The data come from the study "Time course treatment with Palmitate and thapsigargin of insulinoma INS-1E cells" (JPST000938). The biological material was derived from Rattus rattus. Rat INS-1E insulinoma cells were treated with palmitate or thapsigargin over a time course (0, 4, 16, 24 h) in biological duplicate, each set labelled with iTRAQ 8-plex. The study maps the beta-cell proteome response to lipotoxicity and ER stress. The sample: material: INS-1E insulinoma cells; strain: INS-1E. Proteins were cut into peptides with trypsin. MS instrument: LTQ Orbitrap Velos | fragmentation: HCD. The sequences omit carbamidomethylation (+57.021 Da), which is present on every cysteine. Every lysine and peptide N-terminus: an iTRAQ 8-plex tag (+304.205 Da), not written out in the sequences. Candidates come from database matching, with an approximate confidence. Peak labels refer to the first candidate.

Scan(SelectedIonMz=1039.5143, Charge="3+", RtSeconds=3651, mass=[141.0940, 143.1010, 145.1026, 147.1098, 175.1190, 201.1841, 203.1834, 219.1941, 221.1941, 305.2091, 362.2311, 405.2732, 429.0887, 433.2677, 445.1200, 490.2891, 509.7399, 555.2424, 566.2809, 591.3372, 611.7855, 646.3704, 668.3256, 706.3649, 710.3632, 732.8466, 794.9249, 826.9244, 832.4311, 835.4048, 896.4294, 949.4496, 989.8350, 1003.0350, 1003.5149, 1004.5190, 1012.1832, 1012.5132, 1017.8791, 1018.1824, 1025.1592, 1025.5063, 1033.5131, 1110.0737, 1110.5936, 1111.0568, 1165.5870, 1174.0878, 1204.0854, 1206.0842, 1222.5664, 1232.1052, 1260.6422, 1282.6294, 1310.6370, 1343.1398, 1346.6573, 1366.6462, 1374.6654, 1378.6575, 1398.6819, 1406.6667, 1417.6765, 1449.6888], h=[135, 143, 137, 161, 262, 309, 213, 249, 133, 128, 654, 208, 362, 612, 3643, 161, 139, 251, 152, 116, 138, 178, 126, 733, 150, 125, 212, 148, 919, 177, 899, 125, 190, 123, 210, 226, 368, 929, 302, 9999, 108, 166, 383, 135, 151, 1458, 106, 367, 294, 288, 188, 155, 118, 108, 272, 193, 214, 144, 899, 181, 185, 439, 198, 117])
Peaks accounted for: 1018.1824 [p-CH4SO 3+], 1111.0568 [b18 2+], 832.4311 [y7-CH4SO], 896.4294 [y7], 706.3649 [b5], 362.2311 [b1], 433.2677 [b2], 1033.5131 [p-H2O 3+], 1174.0878 [y20-CH4SO 2+], 1204.0854 [b20 2+], 1206.0842 [y20 2+], 175.1190 [y1], 1004.5190 [y17 2+], 794.9249 [y14-CH4SO 2+], 405.2732 [a2], 1222.5664 [b9], 646.3704 [y5-CH4SO], 835.4048 [b6], 490.2891 [b3], 710.3632 [y5], 826.9244 [y14 2+], 305.2091 [whole tag], 949.4496 [b7], 1003.0350 [b16 2+], 1260.6422 [b21 2+], 591.3372 [b4]
Top candidate: GAGTDENCLIEILASRTN[+0.9840]GEIFQM[+15.9949]R 0.99
Elemental formula: C123[13C]7H214N37[15N]O46S2 | Theoretical neutral mass: 3115.5221 Da | Mass error: -0.3 ppm | Share of listed intensity explained: 61% | Observed mass: 3115.521 Da